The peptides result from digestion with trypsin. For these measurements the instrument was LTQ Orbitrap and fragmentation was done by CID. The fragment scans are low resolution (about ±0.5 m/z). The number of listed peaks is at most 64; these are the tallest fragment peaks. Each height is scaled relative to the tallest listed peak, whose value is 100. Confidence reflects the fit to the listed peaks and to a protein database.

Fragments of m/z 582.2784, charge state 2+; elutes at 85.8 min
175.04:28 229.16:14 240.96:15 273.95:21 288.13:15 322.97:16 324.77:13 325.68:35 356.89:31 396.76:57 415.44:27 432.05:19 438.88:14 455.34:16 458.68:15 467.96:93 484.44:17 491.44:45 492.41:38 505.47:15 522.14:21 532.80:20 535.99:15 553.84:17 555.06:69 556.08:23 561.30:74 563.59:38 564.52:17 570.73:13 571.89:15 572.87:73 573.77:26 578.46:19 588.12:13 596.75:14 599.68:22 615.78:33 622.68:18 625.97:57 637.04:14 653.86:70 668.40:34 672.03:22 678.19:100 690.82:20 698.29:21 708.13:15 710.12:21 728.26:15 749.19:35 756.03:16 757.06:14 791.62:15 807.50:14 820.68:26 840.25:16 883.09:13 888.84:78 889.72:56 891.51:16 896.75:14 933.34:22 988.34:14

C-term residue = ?
Arginine, written R.

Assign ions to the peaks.
175.04: y1; 678.19: y5; 749.19: y6; 933.34: y8; 288.13: y2-H2O; 840.25: b8-H2O; 572.87: p-H2O++

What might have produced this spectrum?
ETLAAWDAMR, probability 99%

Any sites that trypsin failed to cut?
There are none.

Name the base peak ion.
The peak at m/z 678.19 is assigned to y5, which represents the last 5 residues (WDAMR), charge 1+.